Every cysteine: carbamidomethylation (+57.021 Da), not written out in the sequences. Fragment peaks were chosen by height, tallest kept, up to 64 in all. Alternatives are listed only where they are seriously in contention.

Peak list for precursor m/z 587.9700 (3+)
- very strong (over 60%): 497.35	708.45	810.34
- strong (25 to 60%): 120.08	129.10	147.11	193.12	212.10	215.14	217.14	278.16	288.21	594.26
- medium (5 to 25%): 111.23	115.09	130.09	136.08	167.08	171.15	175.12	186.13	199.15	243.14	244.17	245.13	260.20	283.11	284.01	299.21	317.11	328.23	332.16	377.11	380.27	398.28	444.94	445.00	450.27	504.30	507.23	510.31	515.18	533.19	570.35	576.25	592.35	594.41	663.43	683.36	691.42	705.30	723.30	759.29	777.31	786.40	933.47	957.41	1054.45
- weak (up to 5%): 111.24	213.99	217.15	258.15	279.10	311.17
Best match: IGKVVPNPFSESGGDMK
ID confidence: confident
Modifications: none
Elemental formula: C77H124N20O25S
Monoisotopic mass: 1760.8767 Da
Cleavages seen: 12 of 16
Protein: DNA ligase 3 (LIG3, P49916)
Location: 119-135
Organism: Homo sapiens
Measured neutral mass: 1760.888 Da
Order not shown by the fragments: I1-K3, G13-D15
Peak labels:
| m/z | ion |
|---|---|
| 147.11 | y1 |
| 278.16 | y2 |
| 507.23 | y5 |
| 594.26 | y6 |
| 723.30 | y7 |
| 810.34 | y8 |
| 957.41 | y9 |
| 299.21 | b3 |
| 398.28 | b4 |
| 497.35 | b5 |
| 594.41 | b6 |
| 708.45 | b7 |
| 129.10 | y1-H2O |
| 130.09 | y1-NH3 |
| 576.25 | y6-H2O |
| 705.30 | y7-H2O |
| 380.27 | b4-H2O |
| 691.42 | b7-NH3 |
| 171.15 | VV-CO internal |
| 186.13 | GK internal |
| 199.15 | VV internal |
| 212.10 | PN internal |
| 217.14 | PF-CO internal |
| 245.13 | PF internal |
| 311.17 | VPN internal |
| 317.11 | SGGD internal |
| 332.16 | PFS internal |
| 120.08 | Imm-F |

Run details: Sample from Homo sapiens. The digest was prepared with trypsin. Fragmentation = HCD.